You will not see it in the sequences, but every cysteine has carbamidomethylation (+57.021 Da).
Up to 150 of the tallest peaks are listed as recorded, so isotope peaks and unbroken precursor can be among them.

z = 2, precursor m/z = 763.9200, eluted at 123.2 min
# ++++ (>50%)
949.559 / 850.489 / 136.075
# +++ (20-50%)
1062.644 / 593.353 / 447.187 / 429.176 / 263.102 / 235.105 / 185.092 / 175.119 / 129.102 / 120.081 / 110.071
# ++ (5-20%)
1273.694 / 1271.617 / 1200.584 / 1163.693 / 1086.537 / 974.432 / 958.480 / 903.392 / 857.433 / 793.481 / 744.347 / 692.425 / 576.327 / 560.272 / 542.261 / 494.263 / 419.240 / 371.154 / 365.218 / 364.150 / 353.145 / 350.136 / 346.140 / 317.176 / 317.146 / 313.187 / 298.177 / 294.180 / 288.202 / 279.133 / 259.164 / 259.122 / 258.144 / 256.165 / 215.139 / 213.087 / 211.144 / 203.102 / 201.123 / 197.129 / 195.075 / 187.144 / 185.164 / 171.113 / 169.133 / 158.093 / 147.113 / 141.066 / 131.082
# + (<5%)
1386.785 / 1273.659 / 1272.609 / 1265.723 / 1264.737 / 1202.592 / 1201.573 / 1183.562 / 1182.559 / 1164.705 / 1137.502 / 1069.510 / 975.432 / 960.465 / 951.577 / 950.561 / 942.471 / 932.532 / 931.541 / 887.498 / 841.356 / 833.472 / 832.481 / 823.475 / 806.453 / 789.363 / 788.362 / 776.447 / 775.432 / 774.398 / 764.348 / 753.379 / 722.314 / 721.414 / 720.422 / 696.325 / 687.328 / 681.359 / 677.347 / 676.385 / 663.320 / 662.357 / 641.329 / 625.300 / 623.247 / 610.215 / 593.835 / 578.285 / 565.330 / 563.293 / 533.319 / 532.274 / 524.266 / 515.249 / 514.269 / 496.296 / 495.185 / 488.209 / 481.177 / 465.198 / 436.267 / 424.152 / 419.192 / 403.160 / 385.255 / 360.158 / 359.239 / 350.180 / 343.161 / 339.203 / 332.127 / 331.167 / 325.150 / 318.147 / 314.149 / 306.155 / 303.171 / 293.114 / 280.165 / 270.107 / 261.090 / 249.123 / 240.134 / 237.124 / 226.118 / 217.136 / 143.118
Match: DFTTLVGTVPHAIR
Probability correct: 99%
Theoretical neutral mass: 1525.8253 Da
Matched intensity: 53%
Cleavages seen: 11 of 13
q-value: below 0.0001
Protein: Putative flotillin-2 (A0A3Q0KEA0)
Position in protein: 403-416
Labelled peaks:
110.071: immonium H
120.081: immonium F
158.093: y1-NH3
169.133: internal VP-CO
175.119: y1
185.092: internal TT-H2O
187.144: internal TL-CO
197.129: internal VP
201.123: internal TV
203.102: internal TT
215.139: internal TL
235.105: a2
240.134: internal VGT-H2O
249.123: internal FT
258.144: internal VGT
263.102: b2
280.165: internal TVP-H2O
288.202: y2
298.177: internal TVP
306.155: internal PHA
346.140: b3-H2O
359.239: y3
364.150: b3
419.240: internal PHAI
447.187: b4-H2O
465.198: b4
496.296: y4
560.272: b5-H2O
576.327: y5-NH3
578.285: b5
593.353: y5
677.347: b6
692.425: y6
776.447: y7-NH3
832.481: y8-H2O
833.472: y8-NH3
850.489: y8
931.541: y9-H2O
932.532: y9-NH3
949.559: y9
950.561: y9 iso1
1062.644: y10
1163.693: y11
1164.705: y11 iso1
1264.737: y12
Looks chimeric with: GVVANQTLGYFMAR, 2+, precursor 763.89. Ions: b3 256.165, y4 524.266, y5 687.328, y6 744.347, y7 857.433, y8 958.480, y9 1086.537, y10 1200.584, y11 1271.617

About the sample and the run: This one is from Schistosoma mansoni. The sample: material: male posterior third (back end); time: adult, 45 days after mouse infection; sex: male. The proteins underwent trypsin digestion.